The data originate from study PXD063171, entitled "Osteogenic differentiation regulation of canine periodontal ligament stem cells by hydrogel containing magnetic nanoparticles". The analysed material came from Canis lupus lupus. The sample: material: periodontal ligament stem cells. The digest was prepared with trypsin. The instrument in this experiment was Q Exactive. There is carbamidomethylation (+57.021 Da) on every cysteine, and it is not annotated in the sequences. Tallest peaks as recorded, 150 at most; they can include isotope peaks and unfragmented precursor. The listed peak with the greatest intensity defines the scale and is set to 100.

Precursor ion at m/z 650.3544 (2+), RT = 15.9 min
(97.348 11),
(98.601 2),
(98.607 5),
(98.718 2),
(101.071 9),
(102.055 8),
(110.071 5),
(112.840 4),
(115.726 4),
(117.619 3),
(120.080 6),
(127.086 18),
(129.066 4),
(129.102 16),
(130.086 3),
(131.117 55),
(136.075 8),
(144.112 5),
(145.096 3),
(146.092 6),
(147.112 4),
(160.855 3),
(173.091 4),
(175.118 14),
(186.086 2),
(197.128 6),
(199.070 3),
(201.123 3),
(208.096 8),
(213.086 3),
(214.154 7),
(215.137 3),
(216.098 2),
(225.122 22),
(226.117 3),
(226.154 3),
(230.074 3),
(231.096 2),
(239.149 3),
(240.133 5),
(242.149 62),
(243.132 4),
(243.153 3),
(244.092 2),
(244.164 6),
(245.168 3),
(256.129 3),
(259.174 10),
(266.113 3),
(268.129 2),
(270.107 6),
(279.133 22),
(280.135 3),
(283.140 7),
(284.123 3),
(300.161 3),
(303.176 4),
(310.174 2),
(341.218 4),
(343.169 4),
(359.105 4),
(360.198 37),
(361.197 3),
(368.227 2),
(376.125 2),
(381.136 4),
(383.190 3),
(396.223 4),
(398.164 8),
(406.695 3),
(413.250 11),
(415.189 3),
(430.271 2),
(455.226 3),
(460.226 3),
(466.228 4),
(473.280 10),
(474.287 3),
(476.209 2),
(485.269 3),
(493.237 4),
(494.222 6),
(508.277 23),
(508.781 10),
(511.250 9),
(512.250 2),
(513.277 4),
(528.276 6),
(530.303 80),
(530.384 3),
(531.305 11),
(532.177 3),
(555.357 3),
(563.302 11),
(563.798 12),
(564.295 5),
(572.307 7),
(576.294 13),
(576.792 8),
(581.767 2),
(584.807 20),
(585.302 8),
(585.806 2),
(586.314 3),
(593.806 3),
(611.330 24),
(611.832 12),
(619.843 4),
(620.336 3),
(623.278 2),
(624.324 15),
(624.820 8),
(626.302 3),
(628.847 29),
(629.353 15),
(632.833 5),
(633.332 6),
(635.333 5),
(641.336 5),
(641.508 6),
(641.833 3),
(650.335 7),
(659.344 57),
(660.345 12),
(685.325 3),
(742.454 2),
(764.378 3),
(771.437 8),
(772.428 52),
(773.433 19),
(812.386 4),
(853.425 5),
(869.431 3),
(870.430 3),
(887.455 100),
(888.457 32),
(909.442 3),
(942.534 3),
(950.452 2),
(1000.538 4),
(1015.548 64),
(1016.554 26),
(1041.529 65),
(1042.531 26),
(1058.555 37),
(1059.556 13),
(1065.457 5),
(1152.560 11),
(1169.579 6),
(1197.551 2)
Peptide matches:
- LQK[Carbamyl]DLEGLGQR 90%
Modified residues: carbamylation on K3; Monoisotopic mass: 1298.6943 Da; Bonds covered: 10 of 10; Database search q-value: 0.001; Protein: Myosin-9 (MYH9, Q258K2); Position in protein: 1390-1400; Species: Canis lupus; Residues the ladder does not order: none
Assigned peaks:
y1 175.118
y2 303.176
y3 360.198
y4 473.280
y5 530.303
y6 659.344
y7 772.428
y8 887.455
y9 1058.555
y10²⁺ 593.806
b2 242.149
b3 413.250
b4 528.276
b10²⁺ 563.302
y3-NH3 343.169
y5-NH3 513.277
y9-NH3 1041.529
y10-NH3 1169.579
y10-H2O²⁺ 584.807
b2-NH3 225.122
b3-NH3 396.223
b4-NH3 511.250
a2 214.154
internal GQ 186.086
internal LE-CO 215.137
internal LE 243.132
internal QK[Carbamyl]D 415.189
imm(Q) 101.071
imm(E) 102.055
b2 isotope 243.153
y4 isotope 474.287
b4-NH3 isotope 512.250
y5 isotope 531.305
y6 isotope 660.345
y7 isotope 773.433
y8 isotope 888.457
y9-NH3 isotope 1042.531
y9 isotope 1059.556